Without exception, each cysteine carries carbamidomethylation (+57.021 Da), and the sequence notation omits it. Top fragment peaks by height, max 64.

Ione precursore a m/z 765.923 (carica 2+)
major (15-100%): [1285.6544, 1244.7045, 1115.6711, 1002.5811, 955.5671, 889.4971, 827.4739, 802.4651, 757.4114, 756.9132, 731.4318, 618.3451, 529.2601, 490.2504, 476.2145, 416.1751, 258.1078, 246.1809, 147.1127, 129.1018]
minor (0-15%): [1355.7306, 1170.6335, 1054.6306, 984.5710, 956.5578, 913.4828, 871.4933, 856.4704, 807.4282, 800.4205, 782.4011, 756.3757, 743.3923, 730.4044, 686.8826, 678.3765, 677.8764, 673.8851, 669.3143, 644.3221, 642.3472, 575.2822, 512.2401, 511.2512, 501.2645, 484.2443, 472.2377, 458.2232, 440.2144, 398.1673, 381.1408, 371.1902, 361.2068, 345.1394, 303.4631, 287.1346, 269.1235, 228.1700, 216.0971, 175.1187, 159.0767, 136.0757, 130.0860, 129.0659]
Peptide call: ASQELLSAIKEDVK, probability 99%
PTMs: none; Elemental formula: C66H115N17O24; Theoretical neutral mass: 1529.8301 Da; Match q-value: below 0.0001; Source protein: Isoleucine--tRNA ligase (ileS, A0ABM5LW45); Order not fixed by the main ion series: none
What each peak is: y1-H2O+ at 129.10 | y1-NH3+ at 130.09 | y1+ at 147.11 | b2+ at 159.08 | SQ internal at 216.10 | y2-H2O+ at 228.17 | y2+ at 246.18 | QE internal at 258.11 | b3-H2O+ at 269.12 | b3+ at 287.13 | SQE internal at 345.14 | y3+ at 361.21 | QEL internal at 371.19 | b4-H2O+ at 398.17 | b4+ at 416.18 | SQEL internal at 458.22 | y4-H2O+ at 472.24 | y4+ at 490.25 | a5+ at 501.26 | b5-H2O+ at 511.25 | b5-NH3+ at 512.24 | b5+ at 529.26 | y5+ at 618.35 | b6+ at 642.35 | y12-H2O++ at 677.88 | y12-NH3++ at 678.38 | y12++ at 686.88 | y13++ at 730.40 | y6+ at 731.43 | parent-H2O++ at 756.91 | parent-NH3++ at 757.41 | b8-H2O+ at 782.40 | b8+ at 800.42 | y7+ at 802.47 | y8-H2O+ at 871.49 | y8+ at 889.50 | y9-H2O+ at 984.57 | y9+ at 1002.58 | y10+ at 1115.67 | b11+ at 1170.63 | y11+ at 1244.70 | b12+ at 1285.65 | y12-NH3+ at 1355.73

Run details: The sample derives from Bacillus atrophaeus ATCC 9372. Experimental condition: strain: ATCC 9372; material: spores; extract: SDS-PAGE single band, trypsin digest. Protease for the digest: trypsin. Data acquired on Q Exactive HF.